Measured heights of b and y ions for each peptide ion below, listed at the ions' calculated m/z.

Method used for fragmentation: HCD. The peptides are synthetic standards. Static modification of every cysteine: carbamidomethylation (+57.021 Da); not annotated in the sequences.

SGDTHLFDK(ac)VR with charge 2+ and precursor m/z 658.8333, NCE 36
(145.061,60) b2
(175.119,200) y1
(260.088,150) b3
(274.187,50) y2
(361.135,30) b4
(444.293,410) y3
(478.769,220) y7++
(498.194,240) b5
(529.293,70) y8++
(559.320,230) y4
(586.807,20) y9++
(611.278,120) b6
(615.317,30) y10++
(706.388,1000) y5
(758.347,20) b7
(819.472,980) y6
(873.374,40) b8
(956.531,240) y7
(1043.479,20) b9
(1057.579,30) y8

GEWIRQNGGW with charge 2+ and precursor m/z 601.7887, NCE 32
(187.071,220) b2
(205.097,770) y1
(262.119,440) y2
(319.140,60) y3
(373.151,330) b3
(486.235,30) b4
(499.744,70) b9++
(561.242,50) y5
(642.336,260) b5
(717.343,1000) y6
(770.394,110) b6
(830.427,730) y7
(884.437,370) b7
(941.459,500) b8
(998.480,810) b9
(1016.506,610) y8

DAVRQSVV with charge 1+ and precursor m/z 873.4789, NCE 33
(187.071,90) b2
(286.140,110) b3
(432.245,20) y4
(442.241,340) b4
(570.299,70) b5
(588.346,70) y5
(657.331,80) b6
(687.415,20) y6
(756.400,140) b7
(758.452,1000) y7

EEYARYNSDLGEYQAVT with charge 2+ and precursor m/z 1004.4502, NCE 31
(120.066,80) y1
(219.134,230) y2
(259.092,280) b2
(290.171,40) y3
(418.230,90) y4
(422.156,70) b3
(493.193,30) b4
(564.733,110) b9++
(581.293,20) y5
(621.275,110) b10++
(649.294,290) b5
(649.786,190) b11++
(714.307,490) b12++
(795.839,160) b13++
(812.357,120) b6
(859.868,90) b14++
(895.387,420) b15++
(926.400,260) b7
(1013.432,130) b8
(1128.459,860) b9
(1241.543,590) b10
(1298.565,360) b11
(1427.607,1000) b12
(1590.671,260) b13
(1718.729,60) b14
(1789.766,60) b15